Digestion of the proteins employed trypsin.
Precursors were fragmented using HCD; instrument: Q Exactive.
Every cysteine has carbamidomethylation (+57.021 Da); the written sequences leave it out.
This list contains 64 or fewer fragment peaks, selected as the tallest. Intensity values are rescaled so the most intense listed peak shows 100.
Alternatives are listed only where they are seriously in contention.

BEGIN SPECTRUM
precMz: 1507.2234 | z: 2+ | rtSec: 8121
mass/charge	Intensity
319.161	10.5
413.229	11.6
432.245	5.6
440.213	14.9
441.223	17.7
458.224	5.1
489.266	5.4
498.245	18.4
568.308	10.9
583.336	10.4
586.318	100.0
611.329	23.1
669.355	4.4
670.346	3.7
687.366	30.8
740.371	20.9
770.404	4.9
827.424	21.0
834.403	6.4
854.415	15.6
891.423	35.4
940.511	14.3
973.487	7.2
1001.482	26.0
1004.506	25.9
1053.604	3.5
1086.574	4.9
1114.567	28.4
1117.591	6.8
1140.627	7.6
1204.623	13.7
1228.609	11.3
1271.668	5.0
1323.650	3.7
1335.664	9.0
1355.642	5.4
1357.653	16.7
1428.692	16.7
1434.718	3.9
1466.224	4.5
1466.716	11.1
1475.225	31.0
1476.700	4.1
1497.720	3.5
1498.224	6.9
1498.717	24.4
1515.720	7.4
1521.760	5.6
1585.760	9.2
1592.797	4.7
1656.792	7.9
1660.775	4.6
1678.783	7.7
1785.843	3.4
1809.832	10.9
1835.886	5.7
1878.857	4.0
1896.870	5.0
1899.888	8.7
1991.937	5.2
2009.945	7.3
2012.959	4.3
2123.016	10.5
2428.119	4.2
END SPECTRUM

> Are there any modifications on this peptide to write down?
The answer is yes: oxidation on M21.

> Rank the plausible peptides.
* GVFHGIENFINEASYMSILGM(+15.99)TPGLGDK (prob. 99%)

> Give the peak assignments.
319.161 -> y3; 413.229 -> a4; 432.245 -> y4; 440.213 -> PGLGD internal; 441.223 -> b4; 489.266 -> y5; 498.245 -> b5; 568.308 -> y6-H2O; 583.336 -> a6; 586.318 -> y6; 611.329 -> b6; 669.355 -> y7-H2O; 670.346 -> y7-NH3; 687.366 -> y7; 740.371 -> b7; 770.404 -> y8-CH4SO; 827.424 -> y9-CH4SO; 834.403 -> y8; 854.415 -> b8; 891.423 -> y9; 940.511 -> y10-CH4SO; 973.487 -> a9; 1001.482 -> b9; 1004.506 -> y10; 1086.574 -> a10; 1114.567 -> b10; 1117.591 -> y11; 1140.627 -> y12-CH4SO; 1204.623 -> y12; 1228.609 -> b11; 1271.668 -> y13-CH4SO; 1323.650 -> y25-CH4SO^2; 1335.664 -> y13; 1355.642 -> y25^2; 1357.653 -> b12; 1428.692 -> b13; 1475.225 -> precursor-CH4SO^2; 1497.720 -> b14-H2O; 1498.224 -> precursor-H2O^2; 1498.717 -> y14; 1515.720 -> b14; 1521.760 -> y15-CH4SO; 1585.760 -> y15; 1592.797 -> y16-CH4SO; 1656.792 -> y16; 1660.775 -> b15-H2O; 1678.783 -> b15; 1785.843 -> y17; 1809.832 -> b16; 1835.886 -> y18-CH4SO; 1878.857 -> b17-H2O; 1896.870 -> b17; 1899.888 -> y18; 1991.937 -> b18-H2O; 2009.945 -> b18; 2012.959 -> y19; 2123.016 -> b19; 2428.119 -> b22

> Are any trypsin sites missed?
No missed sites.

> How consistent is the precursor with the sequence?
Theoretical m/z 1507.2253; mass error -1.3 ppm.

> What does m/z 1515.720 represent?
The signal at m/z 1515.720 is annotated b14: the first 14 residues (GVFHGIENFINEAS), charge 1+.

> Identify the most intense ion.
At m/z 586.318: y6, corresponding to the last 6 residues (PGLGDK), charge 1+.